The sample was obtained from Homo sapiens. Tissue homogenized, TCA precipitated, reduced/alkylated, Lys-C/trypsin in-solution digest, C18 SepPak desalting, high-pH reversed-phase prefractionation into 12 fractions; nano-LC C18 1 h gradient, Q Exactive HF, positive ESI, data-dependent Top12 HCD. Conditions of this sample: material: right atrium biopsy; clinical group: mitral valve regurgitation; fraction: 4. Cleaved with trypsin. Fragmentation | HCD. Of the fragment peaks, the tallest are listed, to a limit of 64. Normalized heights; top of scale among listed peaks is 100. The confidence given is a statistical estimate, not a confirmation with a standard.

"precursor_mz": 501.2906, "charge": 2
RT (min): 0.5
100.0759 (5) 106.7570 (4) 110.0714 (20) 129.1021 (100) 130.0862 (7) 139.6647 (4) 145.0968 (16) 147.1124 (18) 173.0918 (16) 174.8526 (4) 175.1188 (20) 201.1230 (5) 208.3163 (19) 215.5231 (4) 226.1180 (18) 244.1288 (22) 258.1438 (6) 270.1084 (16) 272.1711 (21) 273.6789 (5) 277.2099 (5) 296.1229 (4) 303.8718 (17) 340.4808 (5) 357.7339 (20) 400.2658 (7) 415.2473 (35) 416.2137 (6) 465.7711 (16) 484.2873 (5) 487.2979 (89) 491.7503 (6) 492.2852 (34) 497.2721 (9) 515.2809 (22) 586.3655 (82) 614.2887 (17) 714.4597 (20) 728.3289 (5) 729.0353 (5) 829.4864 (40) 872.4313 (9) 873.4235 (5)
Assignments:
  145.0968 a2
  173.0918 b2
  175.1188 y1
  244.1288 int. DK
  258.1438 b5(2+)
  270.1084 b3-H2O
  272.1711 y2
  357.7339 y6(2+)
  400.2658 y3
  415.2473 y7(2+)
  416.2137 b4
  465.7711 y8(2+)
  487.2979 y4
  492.2852 prec-H2O(2+)
  497.2721 b5-H2O
  515.2809 b5
  586.3655 y5
  714.4597 y6
  829.4864 y7
Sequence: ATDKVSKPR
Assignment confidence: high, 99%
Explained intensity: 63%
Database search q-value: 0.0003